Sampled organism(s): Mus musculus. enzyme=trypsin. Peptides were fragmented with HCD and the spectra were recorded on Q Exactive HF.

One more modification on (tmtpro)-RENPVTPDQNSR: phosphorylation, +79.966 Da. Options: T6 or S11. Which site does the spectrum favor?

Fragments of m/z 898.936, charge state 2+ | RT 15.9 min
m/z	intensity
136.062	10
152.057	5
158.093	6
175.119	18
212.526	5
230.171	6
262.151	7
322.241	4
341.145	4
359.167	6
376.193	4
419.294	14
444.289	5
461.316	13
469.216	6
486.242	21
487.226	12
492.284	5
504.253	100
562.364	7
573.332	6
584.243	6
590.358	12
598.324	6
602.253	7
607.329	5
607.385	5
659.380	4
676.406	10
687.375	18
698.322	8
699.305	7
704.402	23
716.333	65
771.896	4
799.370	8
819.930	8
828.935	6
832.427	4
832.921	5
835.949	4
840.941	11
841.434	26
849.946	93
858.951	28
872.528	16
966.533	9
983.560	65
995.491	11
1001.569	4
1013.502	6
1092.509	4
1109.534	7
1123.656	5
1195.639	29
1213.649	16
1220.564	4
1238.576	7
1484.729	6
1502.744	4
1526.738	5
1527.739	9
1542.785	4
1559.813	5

Position of the modification: T6. Written out: (tmtpro)-RENPVT(ph)PDQNSR. T6, not S11, is consistent with y2 at 262.151, y4 at 504.253 and y6 at 716.333.

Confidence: 99%
Annotated peaks:
- 158.093: y1-NH3
- 175.119: y1
- 262.151: y2
- 341.145: internal ENP
- 359.167: y3-NH3
- 376.193: y3
- 461.316: b1
- 486.242: y4-H2O
- 487.226: y4-NH3
- 492.284: b6-H3PO4++
- 504.253: y4
- 562.364: a2
- 573.332: b2-NH3
- 590.358: b2
- 598.324: b8-H3PO4++
- 602.253: y5-NH3
- 676.406: a3
- 687.375: b3-NH3
- 698.322: y6-H2O
- 699.305: y6-NH3
- 704.402: b3
- 716.333: y6
- 799.370: y7-H3PO4
- 849.946: parent-H3PO4++
- 983.560: b6-H3PO4
- 995.491: y9-H3PO4
- 1109.534: y10-H3PO4
- 1195.639: b8-H3PO4
- 1238.576: y11-H3PO4